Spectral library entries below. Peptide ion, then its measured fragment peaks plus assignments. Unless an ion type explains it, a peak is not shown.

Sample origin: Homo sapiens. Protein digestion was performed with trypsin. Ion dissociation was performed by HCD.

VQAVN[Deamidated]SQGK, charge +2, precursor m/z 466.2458
129.102 171 y1-H2O
130.086 68 y1-NH3
147.113 84 y1
175.072 65 N[Deamidated]S-CO internal
200.140 63 a2
203.066 101 N[Deamidated]S internal
204.134 189 y2
211.108 284 b2-NH3
228.134 551 b2
299.172 228 b3
313.115 79 N[Deamidated]SQ-H2O internal
314.183 118 y3-H2O
315.167 174 y3-NH3
331.125 69 N[Deamidated]SQ internal
332.193 226 y3
407.706 107 y8-H2O^2
419.225 526 y4
517.227 96 y5-NH3
534.252 999 y5
615.312 58 y6-H2O
633.320 370 y6
686.350 59 y7-H2O
704.357 690 y7
815.390 227 y8-NH3
Probability correct: 99%

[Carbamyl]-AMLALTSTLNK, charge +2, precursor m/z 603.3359
104.054 999 imm(M)
129.103 406 y1-H2O
130.087 148 y1-NH3
147.114 240 y1
157.134 216 LA-CO internal
185.129 231 LA internal
218.097 133 a2
246.092 912 b2
261.157 290 y2
331.182 125 a3
359.176 576 b3
430.214 229 b4
475.285 117 y4
562.320 185 y5
663.372 280 y6
776.453 329 y7
847.485 366 y8
960.572 134 y9
Probability correct: 90%